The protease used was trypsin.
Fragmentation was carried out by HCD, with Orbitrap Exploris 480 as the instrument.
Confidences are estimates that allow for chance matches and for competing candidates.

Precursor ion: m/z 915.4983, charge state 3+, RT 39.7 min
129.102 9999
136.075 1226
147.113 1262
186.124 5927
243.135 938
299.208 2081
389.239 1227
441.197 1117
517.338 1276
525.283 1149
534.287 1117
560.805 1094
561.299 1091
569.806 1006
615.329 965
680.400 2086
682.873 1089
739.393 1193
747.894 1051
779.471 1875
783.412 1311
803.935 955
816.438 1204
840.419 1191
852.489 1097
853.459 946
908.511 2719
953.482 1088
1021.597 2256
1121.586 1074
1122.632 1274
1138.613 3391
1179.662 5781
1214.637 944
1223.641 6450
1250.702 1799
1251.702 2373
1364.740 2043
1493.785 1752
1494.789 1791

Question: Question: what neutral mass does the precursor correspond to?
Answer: From (m/z − 1.00728) × 3 we get 2743.473 Da.

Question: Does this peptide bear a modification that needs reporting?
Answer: No reportable modification.

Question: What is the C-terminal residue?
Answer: Lysine, i.e. K.

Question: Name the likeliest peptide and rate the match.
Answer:
#1 IGKPLDDINTAIENAGTLEVYKLEK [0.99]

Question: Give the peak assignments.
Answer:
- y1-H2O, 129.102
- imm Y, 136.075
- y1, 147.113
- GK internal, 186.124
- IE internal, 243.135
- b3, 299.208
- y3, 389.239
- PLDD internal, 441.197
- y4, 517.338
- b10-H2O 2+, 525.283
- b10 2+, 534.287
- b11-H2O 2+, 560.805
- b11-NH3 2+, 561.299
- b11 2+, 569.806
- y5, 680.400
- y12 2+, 682.873
- b7, 739.393
- b14 2+, 747.894
- y6, 779.471
- b15 2+, 783.412
- y14 2+, 803.935
- b8, 852.489
- y7, 908.511
- y8, 1021.597
- b11-NH3, 1121.586
- y9, 1122.632
- b11, 1138.613
- y10, 1179.662
- y22-H2O 2+, 1214.637
- y22 2+, 1223.641
- y11, 1250.702
- b12, 1251.702
- y12, 1364.740
- y13, 1493.785
- b14, 1494.789

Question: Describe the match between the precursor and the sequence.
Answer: m/z (calc) = 915.4954; error = +3.2 ppm.

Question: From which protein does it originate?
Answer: MotA/TolQ/ExbB proton channel (Celly_2039, F0RDV0, Cellulophaga lytica), residues 109 to 133.

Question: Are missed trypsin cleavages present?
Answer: Uncut after K22; total 1.

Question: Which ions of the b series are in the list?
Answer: b3, b7, b8, b10, b11, b12, b14 and b15.